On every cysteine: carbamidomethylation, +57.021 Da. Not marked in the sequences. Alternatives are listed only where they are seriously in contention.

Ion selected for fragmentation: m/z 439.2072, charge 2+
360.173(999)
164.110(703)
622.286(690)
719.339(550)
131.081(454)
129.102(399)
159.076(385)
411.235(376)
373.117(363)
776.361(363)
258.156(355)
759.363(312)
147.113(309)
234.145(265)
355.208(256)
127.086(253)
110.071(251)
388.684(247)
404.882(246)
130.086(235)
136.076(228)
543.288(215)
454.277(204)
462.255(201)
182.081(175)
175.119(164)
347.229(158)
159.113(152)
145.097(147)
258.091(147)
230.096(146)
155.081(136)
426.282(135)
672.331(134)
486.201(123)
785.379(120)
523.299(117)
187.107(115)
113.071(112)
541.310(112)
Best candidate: TGPCDLSK, near certain
Theoretical neutral mass: 876.4011 Da | Precursor error: -1.4 ppm | Backbone bonds with an ion: 7 of 7 | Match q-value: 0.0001 | Protein: Regulator of G-protein signaling 9-binding protein (RGS9BP, Q8MJG0) | Species: Bos taurus | Observed mass: 876.400 Da
Marked peaks:
* 127.09 = internal-GP-28
* 129.10 = y1-18
* 130.09 = y1-17
* 131.08 = a2
* 147.11 = y1
* 155.08 = internal-GP
* 159.08 = b2
* 230.10 = internal-PC-28
* 234.15 = y2
* 258.09 = internal-PC
* 347.23 = y3
* 360.17 = y6^2+
* 373.12 = internal-PCD
* 388.68 = y7^2+
* 462.26 = y4
* 486.20 = internal-PCDL
* 622.29 = y5
* 719.34 = y6
* 776.36 = y7

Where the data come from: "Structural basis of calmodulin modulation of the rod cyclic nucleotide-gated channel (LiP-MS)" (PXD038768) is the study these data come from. In terms of species, the sample is from Bos taurus. Experimental condition: material: rod outer segment membranes. The digestion used trypsin. Data were collected with HCD fragmentation on Orbitrap Exploris 480.